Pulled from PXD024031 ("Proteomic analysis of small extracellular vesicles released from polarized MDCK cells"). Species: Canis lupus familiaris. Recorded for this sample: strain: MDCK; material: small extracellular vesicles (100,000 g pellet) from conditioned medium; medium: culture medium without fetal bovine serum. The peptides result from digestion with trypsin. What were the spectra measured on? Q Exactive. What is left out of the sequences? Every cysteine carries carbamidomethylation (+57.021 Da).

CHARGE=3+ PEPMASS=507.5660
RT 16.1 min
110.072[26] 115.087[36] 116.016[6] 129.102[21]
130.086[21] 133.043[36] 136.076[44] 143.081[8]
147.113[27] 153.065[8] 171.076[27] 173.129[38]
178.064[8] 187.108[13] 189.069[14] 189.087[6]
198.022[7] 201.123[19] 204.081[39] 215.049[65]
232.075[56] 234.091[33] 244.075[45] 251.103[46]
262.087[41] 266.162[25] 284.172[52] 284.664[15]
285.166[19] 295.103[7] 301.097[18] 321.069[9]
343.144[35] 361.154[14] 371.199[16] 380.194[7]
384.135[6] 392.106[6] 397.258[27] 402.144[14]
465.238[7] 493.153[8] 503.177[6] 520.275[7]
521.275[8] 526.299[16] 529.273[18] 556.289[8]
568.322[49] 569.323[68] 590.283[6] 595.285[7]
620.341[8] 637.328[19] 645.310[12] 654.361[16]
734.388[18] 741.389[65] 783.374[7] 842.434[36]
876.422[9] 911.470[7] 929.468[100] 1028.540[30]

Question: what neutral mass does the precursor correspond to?
1519.676 Da, from (m/z − 1.00728) × 3.

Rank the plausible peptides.
ACCTVSTSQELHK [near certain, 99%]

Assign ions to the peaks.
110.072 -> Imm-H, 129.102 -> y1-18, 130.086 -> y1-17, 133.043 -> Imm-C(cam), 147.113 -> y1, 204.081 -> a2, 232.075 -> b2, 266.162 -> y2-18, 284.172 -> y2, 343.144 -> internal CTV-18, 361.154 -> internal CTV, 371.199 -> y6^2, 380.194 -> internal ELH, 392.106 -> b3, 397.258 -> y3, 465.238 -> y8^2, 493.153 -> b4, 526.299 -> y4, 556.289 -> y10-18^2, 637.328 -> y5-17, 645.310 -> y11^2, 654.361 -> y5, 741.389 -> y6, 842.434 -> y7, 929.468 -> y8, 1028.540 -> y9